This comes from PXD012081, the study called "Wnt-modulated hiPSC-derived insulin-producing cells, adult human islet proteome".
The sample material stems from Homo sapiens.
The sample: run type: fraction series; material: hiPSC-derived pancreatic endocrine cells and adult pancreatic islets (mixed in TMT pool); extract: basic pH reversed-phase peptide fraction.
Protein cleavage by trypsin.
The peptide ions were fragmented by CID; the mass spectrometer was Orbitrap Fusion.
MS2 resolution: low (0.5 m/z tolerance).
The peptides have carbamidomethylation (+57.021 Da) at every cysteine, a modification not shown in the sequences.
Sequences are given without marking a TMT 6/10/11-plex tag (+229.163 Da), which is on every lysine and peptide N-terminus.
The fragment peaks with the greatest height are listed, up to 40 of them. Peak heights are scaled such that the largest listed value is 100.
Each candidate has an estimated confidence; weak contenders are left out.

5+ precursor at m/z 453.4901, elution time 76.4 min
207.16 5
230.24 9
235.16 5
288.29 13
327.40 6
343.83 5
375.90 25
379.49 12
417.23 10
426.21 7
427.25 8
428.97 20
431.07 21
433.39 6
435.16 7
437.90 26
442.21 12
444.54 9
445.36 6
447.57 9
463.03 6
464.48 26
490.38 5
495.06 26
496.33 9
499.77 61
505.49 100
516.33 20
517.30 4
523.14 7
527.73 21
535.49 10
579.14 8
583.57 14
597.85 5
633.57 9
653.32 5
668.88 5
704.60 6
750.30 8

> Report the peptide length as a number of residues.
Its length is 15 residues.

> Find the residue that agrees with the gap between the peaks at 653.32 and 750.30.
The step is 96.98; proline (P) has residue mass 97.05 and matches it.

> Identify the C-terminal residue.
Arginine, R.

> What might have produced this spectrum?
KVAVAAASKPHVEIR
Confidence: high, 99%

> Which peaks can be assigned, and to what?
288.29: y2, 327.40: y5(2+), 343.83: b2(2+), 375.90: y6(2+), 379.49: b3(2+), 417.23: y3, 428.97: b4(2+), 464.48: b5(2+), 499.77: b6(2+), 505.49: b9(3+), 516.33: y4, 517.30: y4 13C, 535.49: b7(2+), 579.14: b8(2+), 583.57: b11(3+), 597.85: y8(2+), 633.57: y9(2+), 653.32: y5, 668.88: y10(2+), 704.60: y11(2+), 750.30: y6

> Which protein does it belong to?
Cellular retinoic acid-binding protein 1 (CRABP1, P29762), residues 31 to 45.

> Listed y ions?
y2, y3, y4, y5, y6, y8, y9, y10 and y11.

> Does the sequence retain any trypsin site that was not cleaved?
1 in total, after K1.